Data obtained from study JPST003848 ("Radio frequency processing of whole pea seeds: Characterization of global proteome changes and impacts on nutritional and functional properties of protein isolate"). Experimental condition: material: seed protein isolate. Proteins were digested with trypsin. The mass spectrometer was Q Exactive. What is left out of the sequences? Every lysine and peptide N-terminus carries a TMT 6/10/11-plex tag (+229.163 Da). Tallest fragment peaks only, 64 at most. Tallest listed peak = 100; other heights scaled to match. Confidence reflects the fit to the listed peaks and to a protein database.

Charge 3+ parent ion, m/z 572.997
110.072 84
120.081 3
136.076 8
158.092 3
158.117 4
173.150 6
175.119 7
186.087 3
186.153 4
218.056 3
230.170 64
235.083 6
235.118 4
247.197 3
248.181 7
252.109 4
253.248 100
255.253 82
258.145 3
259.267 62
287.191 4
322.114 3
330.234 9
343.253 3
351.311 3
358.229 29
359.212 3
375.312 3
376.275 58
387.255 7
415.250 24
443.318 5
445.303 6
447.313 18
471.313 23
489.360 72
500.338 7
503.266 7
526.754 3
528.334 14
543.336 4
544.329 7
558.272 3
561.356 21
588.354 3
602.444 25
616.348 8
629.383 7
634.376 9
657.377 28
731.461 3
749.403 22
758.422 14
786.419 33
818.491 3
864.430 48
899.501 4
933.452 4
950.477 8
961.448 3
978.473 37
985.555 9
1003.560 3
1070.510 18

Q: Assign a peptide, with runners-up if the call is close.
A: QLYDDNHILK
Est. probability: 0.99

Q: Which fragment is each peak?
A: 110.072 -> imm H; 136.076 -> imm Y; 230.170 -> tag ion; 252.109 -> internal-NH; 330.234 -> a1; 358.229 -> b1; 376.275 -> y1; 443.318 -> a2; 471.313 -> b2; 489.360 -> y2; 558.272 -> b7²⁺; 602.444 -> y3; 634.376 -> b3; 749.403 -> b4; 864.430 -> b5; 950.477 -> a6; 961.448 -> b6-NH3; 978.473 -> b6

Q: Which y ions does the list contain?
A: y1, y2 and y3.